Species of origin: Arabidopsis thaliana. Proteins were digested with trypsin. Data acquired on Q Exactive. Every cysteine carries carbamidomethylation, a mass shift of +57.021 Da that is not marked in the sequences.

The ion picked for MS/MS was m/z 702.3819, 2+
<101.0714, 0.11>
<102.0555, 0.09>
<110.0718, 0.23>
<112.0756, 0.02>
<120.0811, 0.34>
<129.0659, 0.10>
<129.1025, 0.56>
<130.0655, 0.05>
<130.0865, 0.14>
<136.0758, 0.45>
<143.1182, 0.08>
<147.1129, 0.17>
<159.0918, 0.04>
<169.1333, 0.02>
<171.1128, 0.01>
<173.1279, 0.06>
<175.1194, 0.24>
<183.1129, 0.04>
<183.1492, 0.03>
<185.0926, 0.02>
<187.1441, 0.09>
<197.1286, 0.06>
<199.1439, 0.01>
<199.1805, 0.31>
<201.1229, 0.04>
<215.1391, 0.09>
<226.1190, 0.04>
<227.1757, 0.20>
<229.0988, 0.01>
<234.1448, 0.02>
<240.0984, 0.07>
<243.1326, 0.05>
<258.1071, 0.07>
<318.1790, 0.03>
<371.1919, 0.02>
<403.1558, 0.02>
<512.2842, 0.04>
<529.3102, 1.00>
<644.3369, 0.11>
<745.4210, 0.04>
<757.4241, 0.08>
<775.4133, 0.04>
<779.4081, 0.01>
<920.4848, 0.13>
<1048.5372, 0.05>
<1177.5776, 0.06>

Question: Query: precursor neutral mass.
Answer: 1402.749 Da, i.e. (m/z − 1.00728) × 2.

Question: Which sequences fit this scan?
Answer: LLEQYLDPSAVR, high

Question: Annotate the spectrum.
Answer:
- imm. Q, 101.0714
- imm. E, 102.0555
- imm. Y, 136.0758
- int(AV-CO), 143.1182
- int(AV), 171.1128
- y1, 175.1194
- int(PS), 185.0926
- a2, 199.1805
- int(LE-CO), 215.1391
- b2, 227.1757
- int(EQ-H2O), 240.0984
- int(LE), 243.1326
- int(EQ), 258.1071
- int(LEQ), 371.1919
- y5-NH3, 512.2842
- y5, 529.3102
- y6, 644.3369
- y7, 757.4241
- y8, 920.4848
- y9, 1048.5372
- y10, 1177.5776

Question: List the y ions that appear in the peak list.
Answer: y1, y5, y6, y7, y8, y9 and y10.

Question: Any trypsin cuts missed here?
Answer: Missed sites: 0.